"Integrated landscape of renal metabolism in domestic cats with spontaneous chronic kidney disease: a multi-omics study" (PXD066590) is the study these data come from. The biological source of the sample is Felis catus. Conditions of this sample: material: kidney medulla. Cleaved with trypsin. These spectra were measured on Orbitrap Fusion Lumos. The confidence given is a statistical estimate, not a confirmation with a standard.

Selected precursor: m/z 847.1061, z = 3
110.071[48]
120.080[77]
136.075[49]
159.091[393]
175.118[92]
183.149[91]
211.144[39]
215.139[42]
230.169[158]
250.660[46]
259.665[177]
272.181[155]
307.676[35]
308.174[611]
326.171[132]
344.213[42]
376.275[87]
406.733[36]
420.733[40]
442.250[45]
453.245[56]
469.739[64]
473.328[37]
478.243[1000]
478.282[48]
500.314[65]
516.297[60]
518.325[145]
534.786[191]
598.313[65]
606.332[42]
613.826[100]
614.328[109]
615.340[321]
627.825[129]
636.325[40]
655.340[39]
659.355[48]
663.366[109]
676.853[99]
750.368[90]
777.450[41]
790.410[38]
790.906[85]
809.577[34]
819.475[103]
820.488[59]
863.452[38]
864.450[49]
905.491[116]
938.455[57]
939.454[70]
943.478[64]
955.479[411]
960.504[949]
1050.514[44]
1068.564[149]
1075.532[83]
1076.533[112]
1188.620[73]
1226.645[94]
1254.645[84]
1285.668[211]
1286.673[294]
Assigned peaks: y1 (175.12), y5 (636.33), y6 (750.37), y7 (863.45), y8 (960.50), y9 (1075.53), y10 (1188.62), y11 (1285.67), b1 (344.21), b2 (500.31), b2^2 (250.66), b3 (615.34), b3^2 (308.17), b6^2 (420.73), b7 (955.48), b7^2 (478.24), b8 (1068.56), b8^2 (534.79), b9 (1254.65), b9^2 (627.83), b12^2 (790.41), y8-NH3 (943.48), b3-NH3 (598.31), b4-NH3 (655.34), b7-NH3 (938.46), a9 (1226.65), PL-CO internal (183.15), PL internal (211.14), PLD internal (326.17), PLNGA internal (453.25), imm F (120.08), imm W (159.09), whole tag (230.17), y11 iso1 (1286.67)
Call: (tmt)-NRN(deam)GPADIWPLDPLNGAWFR
P(correct): 0.99
Intensity explained: 74%; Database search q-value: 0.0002